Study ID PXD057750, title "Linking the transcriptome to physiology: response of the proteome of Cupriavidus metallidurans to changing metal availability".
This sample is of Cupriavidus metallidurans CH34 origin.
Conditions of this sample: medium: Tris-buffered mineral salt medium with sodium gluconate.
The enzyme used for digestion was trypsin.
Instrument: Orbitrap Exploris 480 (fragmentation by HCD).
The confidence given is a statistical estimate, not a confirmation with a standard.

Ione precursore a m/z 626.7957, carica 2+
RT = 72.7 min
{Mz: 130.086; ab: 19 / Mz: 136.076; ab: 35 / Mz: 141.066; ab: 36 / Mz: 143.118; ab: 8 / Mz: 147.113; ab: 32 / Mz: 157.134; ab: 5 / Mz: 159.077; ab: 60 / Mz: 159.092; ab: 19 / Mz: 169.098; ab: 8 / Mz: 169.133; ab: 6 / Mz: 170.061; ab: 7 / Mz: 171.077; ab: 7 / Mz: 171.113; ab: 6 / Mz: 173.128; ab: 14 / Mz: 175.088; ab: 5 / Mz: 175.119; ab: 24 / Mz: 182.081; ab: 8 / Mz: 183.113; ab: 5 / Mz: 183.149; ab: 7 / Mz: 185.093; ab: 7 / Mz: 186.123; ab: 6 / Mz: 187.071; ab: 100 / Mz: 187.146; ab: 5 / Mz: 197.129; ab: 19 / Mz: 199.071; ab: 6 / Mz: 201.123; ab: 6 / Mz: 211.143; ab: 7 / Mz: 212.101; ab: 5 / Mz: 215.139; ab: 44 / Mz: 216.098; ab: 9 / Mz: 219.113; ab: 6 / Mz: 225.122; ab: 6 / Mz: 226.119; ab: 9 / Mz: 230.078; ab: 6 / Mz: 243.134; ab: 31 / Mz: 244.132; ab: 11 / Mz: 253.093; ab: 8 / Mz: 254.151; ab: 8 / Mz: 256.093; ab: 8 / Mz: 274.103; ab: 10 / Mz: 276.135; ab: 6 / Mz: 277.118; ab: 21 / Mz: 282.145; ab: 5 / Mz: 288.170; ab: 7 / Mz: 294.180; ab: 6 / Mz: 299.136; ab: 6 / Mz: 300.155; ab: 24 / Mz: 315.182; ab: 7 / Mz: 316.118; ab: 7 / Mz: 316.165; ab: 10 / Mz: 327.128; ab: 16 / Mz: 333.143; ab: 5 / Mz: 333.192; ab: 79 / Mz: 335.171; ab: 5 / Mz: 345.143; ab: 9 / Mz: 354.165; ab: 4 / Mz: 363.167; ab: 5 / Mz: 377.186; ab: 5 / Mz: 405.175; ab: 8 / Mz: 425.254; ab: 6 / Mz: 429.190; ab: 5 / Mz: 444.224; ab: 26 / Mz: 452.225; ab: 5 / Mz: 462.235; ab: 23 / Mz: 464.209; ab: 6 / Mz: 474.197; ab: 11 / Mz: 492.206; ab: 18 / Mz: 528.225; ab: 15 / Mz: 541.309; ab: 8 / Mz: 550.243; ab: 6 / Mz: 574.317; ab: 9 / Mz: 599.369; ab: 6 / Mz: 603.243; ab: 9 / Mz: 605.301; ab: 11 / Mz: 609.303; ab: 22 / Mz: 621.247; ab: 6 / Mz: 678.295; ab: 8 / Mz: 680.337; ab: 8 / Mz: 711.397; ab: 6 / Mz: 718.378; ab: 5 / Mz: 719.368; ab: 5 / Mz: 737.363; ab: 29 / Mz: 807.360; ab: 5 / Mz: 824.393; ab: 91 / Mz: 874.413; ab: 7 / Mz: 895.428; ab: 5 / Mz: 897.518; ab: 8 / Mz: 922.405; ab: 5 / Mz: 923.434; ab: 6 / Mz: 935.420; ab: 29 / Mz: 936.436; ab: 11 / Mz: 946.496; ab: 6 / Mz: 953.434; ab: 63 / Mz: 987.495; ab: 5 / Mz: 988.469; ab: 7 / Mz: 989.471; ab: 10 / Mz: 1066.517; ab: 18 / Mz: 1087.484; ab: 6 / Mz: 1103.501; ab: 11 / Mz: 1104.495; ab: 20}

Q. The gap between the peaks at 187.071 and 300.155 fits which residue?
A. The residue mass of leucine or isoleucine (L/I) is 113.084, which matches the gap of 113.084.

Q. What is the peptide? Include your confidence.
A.
- GEIESGAFEWK: confident, 99%

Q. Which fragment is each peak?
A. y1-NH3 at 130.09; y1 at 147.11; a2 at 159.08; imm(W) at 159.09; b2 at 187.07; int EI-CO at 215.14; int SGA at 216.10; int AF at 219.11; int EI-H2O at 225.12; int EI at 243.13; int ESG-H2O at 256.09; int ESG at 274.10; int GAF at 276.14; int FE at 277.12; b3-H2O at 282.15; b3 at 300.16; y2-H2O at 315.18; y2-NH3 at 316.17; y2 at 333.19; int ESGA at 345.14; int SGAF at 363.17; int GAFE at 405.18; y3-H2O at 444.22; y3 at 462.24; y4 at 609.30; y5 at 680.34; y6 at 737.36; y7-NH3 at 807.36; y7 at 824.39; y8-H2O at 935.42; y8 at 953.43; y9 at 1066.52

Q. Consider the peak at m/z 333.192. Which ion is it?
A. m/z 333.192 is due to y2, that is, the last 2 residues (WK), charge 1+.

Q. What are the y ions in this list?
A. y1, y2, y3, y4, y5, y6, y7, y8 and y9.